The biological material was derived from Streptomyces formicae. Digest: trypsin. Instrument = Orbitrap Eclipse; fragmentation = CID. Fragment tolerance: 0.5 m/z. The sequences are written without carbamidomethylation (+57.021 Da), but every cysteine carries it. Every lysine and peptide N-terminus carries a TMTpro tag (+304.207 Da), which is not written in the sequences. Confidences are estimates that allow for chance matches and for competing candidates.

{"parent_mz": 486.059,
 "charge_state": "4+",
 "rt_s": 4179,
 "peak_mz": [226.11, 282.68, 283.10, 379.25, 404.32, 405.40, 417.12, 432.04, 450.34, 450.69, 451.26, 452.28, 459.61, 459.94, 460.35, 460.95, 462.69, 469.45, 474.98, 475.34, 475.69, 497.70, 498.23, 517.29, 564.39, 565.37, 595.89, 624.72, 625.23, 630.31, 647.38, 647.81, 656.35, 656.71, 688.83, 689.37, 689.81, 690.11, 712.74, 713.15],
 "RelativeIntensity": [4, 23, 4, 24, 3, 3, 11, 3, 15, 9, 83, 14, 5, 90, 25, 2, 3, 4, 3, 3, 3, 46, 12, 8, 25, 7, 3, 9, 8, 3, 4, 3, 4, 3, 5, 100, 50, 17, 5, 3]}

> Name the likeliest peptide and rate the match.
{"VILHRPDLELK": 0.99}

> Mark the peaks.
282.68 = y2(2+), 379.25 = b7(3+), 404.32 = b1, 417.12 = b8(3+), 451.26 = y1, 452.28 = y1 iso1, 459.94 = b9(3+), 497.70 = b10(3+), 517.29 = b2, 564.39 = y2, 565.37 = y2 iso1, 624.72 = b8(2+), 630.31 = b3, 656.35 = y8(2+), 689.37 = b9(2+), 713.15 = y9(2+)

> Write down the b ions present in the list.
b1, b2, b3, b7, b8, b9 and b10.

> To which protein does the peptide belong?
Arginine deiminase (arcA, A0ABY3WJU1), residues 15 to 25.

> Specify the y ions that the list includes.
y1, y2, y8 and y9.

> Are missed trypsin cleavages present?
None were missed.